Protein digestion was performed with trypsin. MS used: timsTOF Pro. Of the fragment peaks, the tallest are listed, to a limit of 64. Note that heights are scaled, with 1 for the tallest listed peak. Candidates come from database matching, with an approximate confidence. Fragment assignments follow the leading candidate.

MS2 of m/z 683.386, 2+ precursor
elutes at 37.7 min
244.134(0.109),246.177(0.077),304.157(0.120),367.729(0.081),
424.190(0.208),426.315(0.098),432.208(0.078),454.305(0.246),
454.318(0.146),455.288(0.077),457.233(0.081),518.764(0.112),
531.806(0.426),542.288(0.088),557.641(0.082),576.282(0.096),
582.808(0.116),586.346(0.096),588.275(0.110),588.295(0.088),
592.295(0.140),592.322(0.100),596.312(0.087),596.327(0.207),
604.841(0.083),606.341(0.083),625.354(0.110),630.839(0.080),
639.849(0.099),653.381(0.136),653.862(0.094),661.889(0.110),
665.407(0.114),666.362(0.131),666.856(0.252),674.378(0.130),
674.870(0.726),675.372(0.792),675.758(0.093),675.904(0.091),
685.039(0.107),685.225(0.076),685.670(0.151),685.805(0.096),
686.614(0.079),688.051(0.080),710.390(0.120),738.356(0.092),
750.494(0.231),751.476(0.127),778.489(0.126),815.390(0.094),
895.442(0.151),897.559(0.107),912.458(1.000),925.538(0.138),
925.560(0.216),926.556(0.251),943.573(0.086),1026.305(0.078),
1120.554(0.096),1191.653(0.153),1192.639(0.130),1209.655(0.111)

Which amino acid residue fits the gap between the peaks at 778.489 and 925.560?
Subtraction gives 147.071, which matches the residue mass of phenylalanine (F) (147.068).

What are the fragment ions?
m/z 304.157: y2
m/z 588.295: y4
m/z 912.458: y7
m/z 454.318: b4
m/z 665.407: b6
m/z 778.489: b7
m/z 925.560: b8
m/z 531.806: b9²⁺
m/z 1191.653: b10
m/z 596.327: b10²⁺
m/z 424.190: y3-NH3
m/z 895.442: y7-NH3
m/z 582.808: y9-NH3²⁺
m/z 426.315: a4
m/z 750.494: a7
m/z 897.559: a8
m/z 674.378: precursor-H2O²⁺
m/z 674.870: precursor-NH3²⁺
m/z 738.356: internal PNLFHE
m/z 675.372: precursor-NH3²⁺ M+1
m/z 926.556: b8 M+1

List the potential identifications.
* ALLRPNLFHER (0.98)

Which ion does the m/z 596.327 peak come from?
The annotation at m/z 596.327 is b10²⁺, which stands for the first 10 residues (ALLRPNLFHE), charge 2+.

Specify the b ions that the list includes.
b4, b6, b7, b8, b9 and b10.

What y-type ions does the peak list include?
y2, y4 and y7.